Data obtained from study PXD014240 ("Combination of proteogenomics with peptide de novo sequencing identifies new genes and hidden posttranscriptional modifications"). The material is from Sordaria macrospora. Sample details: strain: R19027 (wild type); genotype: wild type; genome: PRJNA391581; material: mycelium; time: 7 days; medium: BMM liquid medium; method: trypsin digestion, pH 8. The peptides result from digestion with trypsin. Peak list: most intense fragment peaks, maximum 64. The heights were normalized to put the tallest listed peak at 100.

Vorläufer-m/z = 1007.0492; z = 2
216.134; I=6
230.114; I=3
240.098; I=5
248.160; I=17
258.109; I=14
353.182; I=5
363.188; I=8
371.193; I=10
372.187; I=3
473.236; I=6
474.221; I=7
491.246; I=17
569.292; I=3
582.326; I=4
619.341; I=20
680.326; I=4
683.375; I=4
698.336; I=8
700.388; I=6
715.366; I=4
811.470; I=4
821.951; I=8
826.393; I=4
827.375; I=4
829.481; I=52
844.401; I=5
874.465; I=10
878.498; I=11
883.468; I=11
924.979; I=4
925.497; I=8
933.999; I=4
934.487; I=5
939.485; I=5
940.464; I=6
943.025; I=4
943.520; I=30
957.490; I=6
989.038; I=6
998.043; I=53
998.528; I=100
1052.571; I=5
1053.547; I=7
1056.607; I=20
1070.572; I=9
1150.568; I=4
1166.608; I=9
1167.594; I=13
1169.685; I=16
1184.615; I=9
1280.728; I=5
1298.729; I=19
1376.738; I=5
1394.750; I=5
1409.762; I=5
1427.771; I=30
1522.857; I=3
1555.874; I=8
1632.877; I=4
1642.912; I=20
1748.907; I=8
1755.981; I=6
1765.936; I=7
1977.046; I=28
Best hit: QEISKEELLNPIKQDTK
Probability correct: 99%
Mods: none; Monoisotopic mass: 2012.0790 Da; Precursor mass error: +2.4 ppm; Matched intensity: 93%; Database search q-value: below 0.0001; Observed mass: 2012.084 Da; Order not shown by the fragments: P11-I12
Assignments: y(2) = 248.160, y(3) = 363.188, y(4) = 491.246, y(5) = 619.341, y(7) = 829.481, y(8) = 943.520, y(9) = 1056.607, y(10) = 1169.685, y(11) = 1298.729, y(12) = 1427.771, y(13) = 1555.874, y(14) = 1642.912, y(14)(2+) = 821.951, y(15) = 1755.981, y(15)(2+) = 878.498, y(16)(2+) = 943.025, b(2) = 258.109, b(3) = 371.193, b(6) = 715.366, b(7) = 844.401, b(8) = 957.490, b(9) = 1070.572, b(10) = 1184.615, b(12) = 1394.750, b(13) = 1522.857, b(15) = 1765.936, b(15)(2+) = 883.468, b(16)(2+) = 933.999, y(4)-H2O = 473.236, y(4)-NH3 = 474.221, y(7)-H2O = 811.470, y(8)-H2O = 925.497, y(11)-H2O = 1280.728, y(12)-H2O = 1409.762, b(2)-H2O = 240.098, b(3)-H2O = 353.182, b(5)-NH3 = 569.292, b(6)-NH3 = 698.336, b(7)-H2O = 826.393, b(7)-NH3 = 827.375, b(8)-H2O = 939.485, b(8)-NH3 = 940.464, b(9)-H2O = 1052.571, b(9)-NH3 = 1053.547, b(10)-H2O = 1166.608, b(10)-NH3 = 1167.594, b(12)-H2O = 1376.738, b(14)-H2O = 1632.877, b(15)-NH3 = 1748.907, b(15)-H2O(2+) = 874.465, b(16)-H2O(2+) = 924.979, a(2) = 230.114, precursor-H2O(2+) = 998.043, precursor-NH3(2+) = 998.528, internal-SK = 216.134, internal-KQD = 372.187, internal-PIKQD = 582.326, internal-PIKQDT = 683.375